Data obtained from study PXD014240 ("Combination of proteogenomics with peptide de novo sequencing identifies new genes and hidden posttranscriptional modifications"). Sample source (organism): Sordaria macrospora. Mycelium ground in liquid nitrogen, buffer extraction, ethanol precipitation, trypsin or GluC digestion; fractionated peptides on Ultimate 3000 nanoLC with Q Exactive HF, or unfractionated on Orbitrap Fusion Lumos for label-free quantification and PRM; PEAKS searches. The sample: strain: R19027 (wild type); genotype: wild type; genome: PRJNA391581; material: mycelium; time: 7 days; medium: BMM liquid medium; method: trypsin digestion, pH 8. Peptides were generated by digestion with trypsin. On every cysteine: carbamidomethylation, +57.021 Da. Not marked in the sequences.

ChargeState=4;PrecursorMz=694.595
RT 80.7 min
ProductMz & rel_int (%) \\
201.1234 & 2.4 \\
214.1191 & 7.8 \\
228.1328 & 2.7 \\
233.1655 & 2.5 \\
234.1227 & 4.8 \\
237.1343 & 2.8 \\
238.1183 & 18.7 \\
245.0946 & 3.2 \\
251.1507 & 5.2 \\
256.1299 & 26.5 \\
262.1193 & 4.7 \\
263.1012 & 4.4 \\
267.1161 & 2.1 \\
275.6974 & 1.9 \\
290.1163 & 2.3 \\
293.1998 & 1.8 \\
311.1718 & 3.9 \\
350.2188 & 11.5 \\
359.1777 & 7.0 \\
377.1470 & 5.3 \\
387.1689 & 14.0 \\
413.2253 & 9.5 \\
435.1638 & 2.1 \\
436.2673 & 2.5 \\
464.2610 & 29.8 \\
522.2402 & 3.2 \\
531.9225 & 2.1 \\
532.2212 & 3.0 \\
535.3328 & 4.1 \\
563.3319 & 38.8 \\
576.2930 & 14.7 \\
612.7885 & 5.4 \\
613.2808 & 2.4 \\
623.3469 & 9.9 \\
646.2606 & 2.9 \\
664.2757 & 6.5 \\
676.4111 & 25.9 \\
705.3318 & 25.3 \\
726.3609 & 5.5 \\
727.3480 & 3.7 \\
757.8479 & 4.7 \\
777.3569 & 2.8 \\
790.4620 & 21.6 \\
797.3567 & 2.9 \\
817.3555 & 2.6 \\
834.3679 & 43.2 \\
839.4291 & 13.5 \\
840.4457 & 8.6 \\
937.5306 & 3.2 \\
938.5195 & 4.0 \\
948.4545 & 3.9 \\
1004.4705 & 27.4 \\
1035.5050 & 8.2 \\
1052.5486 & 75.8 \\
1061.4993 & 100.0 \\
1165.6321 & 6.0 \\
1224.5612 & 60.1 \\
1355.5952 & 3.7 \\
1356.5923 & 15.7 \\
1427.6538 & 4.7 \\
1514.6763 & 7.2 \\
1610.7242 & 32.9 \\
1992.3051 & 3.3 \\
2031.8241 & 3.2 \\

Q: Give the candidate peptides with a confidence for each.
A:
1. NVLHVINFDLPSAMYGGIEEYTHR: 0.99

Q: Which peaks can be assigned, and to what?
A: y3 +THR at 413.2253, y4 +Y at 576.2930, y5 +E at 705.3318, y6 +E at 834.3679, y8 +GI at 1004.4705, y9 +G at 1061.4993, y10 +Y at 1224.5612, y10 2+ at 612.7885, y11 +M at 1355.5952, y14 +PSA at 1610.7242, b2 +NV at 214.1191, b4 +LH at 464.2610, b5 +V at 563.3319, b6 +I at 676.4111, b7 +N at 790.4620, b8 +F at 937.5306, b9 +D at 1052.5486, b10 +L at 1165.6321, y6-NH3 at 817.3555, y9-H2O 2+ at 522.2402, y14-NH3 2+ at 797.3567, b11-NH3 2+ at 623.3469, a4 at 436.2673, a5 at 535.3328, internal IN at 228.1328, internal NF-CO at 234.1227, internal HV at 237.1343, internal PSA-H2O at 238.1183, internal LH at 251.1507, internal PSA at 256.1299, internal NF at 262.1193, internal FD at 263.1012, internal SAM at 290.1163, internal VLH at 350.2188, internal NFD at 377.1470, internal PSAM at 387.1689

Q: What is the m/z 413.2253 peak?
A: That's y3 at m/z 413.2253, in other words the last 3 residues (THR), charge 1+.

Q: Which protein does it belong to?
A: RNA helicase (SMACR_05246, A0A8S8ZUH8), residues 482 to 505.

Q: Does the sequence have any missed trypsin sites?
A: None were missed.

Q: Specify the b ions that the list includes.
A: b2, b4, b5, b6, b7, b8, b9 and b10.